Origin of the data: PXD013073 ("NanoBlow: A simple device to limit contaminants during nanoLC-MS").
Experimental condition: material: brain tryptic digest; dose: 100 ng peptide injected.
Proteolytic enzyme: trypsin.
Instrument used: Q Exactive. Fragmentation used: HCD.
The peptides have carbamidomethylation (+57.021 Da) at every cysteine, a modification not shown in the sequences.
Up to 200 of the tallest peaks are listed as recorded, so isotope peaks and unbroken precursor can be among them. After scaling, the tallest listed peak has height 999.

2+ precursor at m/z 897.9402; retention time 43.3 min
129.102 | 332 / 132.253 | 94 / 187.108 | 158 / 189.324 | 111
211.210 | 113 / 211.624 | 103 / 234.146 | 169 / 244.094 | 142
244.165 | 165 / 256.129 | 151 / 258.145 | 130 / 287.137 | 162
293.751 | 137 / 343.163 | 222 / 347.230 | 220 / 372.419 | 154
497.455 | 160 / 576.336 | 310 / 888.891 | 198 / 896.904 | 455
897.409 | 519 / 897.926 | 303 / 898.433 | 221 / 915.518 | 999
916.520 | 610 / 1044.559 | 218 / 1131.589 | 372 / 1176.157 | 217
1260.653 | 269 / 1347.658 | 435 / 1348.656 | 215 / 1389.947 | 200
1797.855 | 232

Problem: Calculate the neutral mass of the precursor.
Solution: A neutral mass of 1793.866 Da follows from (m/z − 1.00728) × 2.

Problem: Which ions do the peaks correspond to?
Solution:
129.102: y_1-H2O
187.108: b_2
234.146: y_2
256.129: b_3-H2O
343.163: b_4-H2O
347.230: y_3
576.336: y_5
915.518: y_8
916.520: y_8 M+1
1044.559: y_9
1131.589: y_10
1347.658: y_12
1348.656: y_12 M+1

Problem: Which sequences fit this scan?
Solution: VSSSSSESEPELTQLSK, 99%

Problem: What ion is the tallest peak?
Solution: That peak, m/z 915.518, is y_8: the last 8 residues (PELTQLSK), charge 1+.

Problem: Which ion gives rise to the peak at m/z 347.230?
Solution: The identity of the m/z 347.230 peak is y_3: the last 3 residues (LSK), charge 1+.